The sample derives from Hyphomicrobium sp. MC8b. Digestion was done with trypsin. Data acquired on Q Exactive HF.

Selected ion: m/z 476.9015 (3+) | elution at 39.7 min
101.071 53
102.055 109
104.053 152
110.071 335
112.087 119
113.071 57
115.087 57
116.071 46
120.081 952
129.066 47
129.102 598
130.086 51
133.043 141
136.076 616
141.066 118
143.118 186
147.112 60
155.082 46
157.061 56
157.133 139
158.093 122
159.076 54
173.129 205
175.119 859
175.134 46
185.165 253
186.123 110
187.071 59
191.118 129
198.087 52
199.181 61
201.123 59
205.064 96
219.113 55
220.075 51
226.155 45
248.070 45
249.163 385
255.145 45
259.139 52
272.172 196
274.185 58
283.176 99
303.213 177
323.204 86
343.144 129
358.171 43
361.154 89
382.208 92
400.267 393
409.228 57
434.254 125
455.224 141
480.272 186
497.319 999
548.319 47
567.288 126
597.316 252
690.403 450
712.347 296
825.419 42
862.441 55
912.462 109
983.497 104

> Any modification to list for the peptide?
Reportable modification: yes; oxidation on M1.

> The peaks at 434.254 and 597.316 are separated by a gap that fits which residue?
The observed gap, 163.062, agrees with the residue mass of tyrosine (Y), 163.063.

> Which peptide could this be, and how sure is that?
M[Oxidation]GGAIASIDYMKR
Match probability: 90%

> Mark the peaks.
104.053 imm(M), 112.087 imm(R-NH3), 136.076 imm(Y), 141.066 b2-CH4SO, 158.093 y1-NH3, 175.119 y1, 198.087 b3-CH4SO, 205.064 b2, 303.213 y2, 382.208 b5-CH4SO, 434.254 y3, 597.316 y4, 712.347 y5, 912.462 y7, 983.497 y8